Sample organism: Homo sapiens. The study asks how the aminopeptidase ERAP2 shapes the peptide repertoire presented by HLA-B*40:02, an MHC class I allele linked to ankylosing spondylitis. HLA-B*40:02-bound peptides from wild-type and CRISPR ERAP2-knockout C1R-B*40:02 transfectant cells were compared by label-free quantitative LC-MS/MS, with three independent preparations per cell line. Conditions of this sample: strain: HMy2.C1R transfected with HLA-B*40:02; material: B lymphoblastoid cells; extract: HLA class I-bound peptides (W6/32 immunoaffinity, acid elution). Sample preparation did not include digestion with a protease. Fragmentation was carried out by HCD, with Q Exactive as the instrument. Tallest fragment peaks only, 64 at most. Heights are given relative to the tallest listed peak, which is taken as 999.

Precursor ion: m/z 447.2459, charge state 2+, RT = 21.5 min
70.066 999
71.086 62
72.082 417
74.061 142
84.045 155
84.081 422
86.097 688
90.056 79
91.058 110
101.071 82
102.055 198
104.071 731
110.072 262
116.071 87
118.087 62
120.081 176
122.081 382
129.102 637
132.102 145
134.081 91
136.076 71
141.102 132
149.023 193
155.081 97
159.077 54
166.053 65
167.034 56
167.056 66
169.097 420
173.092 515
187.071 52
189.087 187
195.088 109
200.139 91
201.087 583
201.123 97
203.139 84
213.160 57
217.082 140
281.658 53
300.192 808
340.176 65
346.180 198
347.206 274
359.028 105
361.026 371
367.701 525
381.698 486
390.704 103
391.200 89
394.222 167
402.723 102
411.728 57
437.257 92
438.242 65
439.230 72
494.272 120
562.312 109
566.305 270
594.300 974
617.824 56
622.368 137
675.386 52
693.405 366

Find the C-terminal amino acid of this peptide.
Leucine or isoleucine [L/I].

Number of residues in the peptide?
Number of residues: 9.

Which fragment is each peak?
imm. P 70.066 | b6 594.300 | y3 300.192 | imm. L/I 86.097 | b2 201.087 | a2 173.092 | b8++ 381.698 | imm. K-NH3 84.081 | int. PA 169.097 | y7 693.405 | y7++ 347.206 | a6 566.305 | imm. H 110.072 | imm. E 102.055 | b7++ 346.180 | int. AKGH 394.222 | imm. E-H2O 84.045 | y1 132.102 | y6 622.368 | int. PA-CO 141.102 | y5 494.272 | int. GH 195.088 | y8-H2O++ 402.723 | int. AK 200.139 | y2 203.139 | b5-H2O 439.230 | precursor-H2O++ 438.242 | y8++ 411.728

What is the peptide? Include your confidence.
1) AEAKGHPAL	0.99

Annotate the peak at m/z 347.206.
Peak m/z 347.206 -> y7++: the last 7 residues (AKGHPAL), charge 2+.

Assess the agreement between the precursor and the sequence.
The mass error is +0.7 ppm, as the calculated m/z is 447.2456.

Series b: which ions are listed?
b2, b6, b7 and b8.